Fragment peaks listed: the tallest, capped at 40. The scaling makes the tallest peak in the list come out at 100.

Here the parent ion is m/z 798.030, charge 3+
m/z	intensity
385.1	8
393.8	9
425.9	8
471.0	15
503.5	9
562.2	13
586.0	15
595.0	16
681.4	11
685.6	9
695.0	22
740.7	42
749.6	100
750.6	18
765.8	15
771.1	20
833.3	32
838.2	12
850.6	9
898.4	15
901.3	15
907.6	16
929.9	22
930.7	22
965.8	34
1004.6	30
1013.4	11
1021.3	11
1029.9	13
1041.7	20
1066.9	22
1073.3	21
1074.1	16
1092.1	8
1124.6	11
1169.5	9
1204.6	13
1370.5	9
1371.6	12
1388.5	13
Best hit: SC(cam)SQAGHAGSSSSPSPGPPM(ox)KHPK
How sure: 85%
Other candidates: anything else, 15%
Molecular formula: C97H154N32O35S2; Calculated mass: 2391.0696 Da; Intensity explained: 54%; Bond coverage: 11 of 23; Protein match: Nuclear transition protein 2 (Tnp2, P11378); Observed mass: 2391.068 Da
Annotated peaks:
y11^2+ 595.0
b15^2+ 695.0
b23^3+ 749.6
y17^2+ 833.3
b9-H2O 838.2
y7 850.6
y18^2+ 901.3
y8 907.6
y19^2+ 929.9
y20^2+ 965.8
y9 1004.6
b11-NH3 1013.4
y21^2+ 1029.9
y22^2+ 1073.3
b13 1204.6
b15-H2O 1370.5
b15 1388.5

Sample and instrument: The biological material was derived from Mus musculus. Digestion of the proteins employed trypsin. The data come from LTQ Orbitrap Velos. Low-resolution MS/MS; allow 0.5 m/z on fragment masses.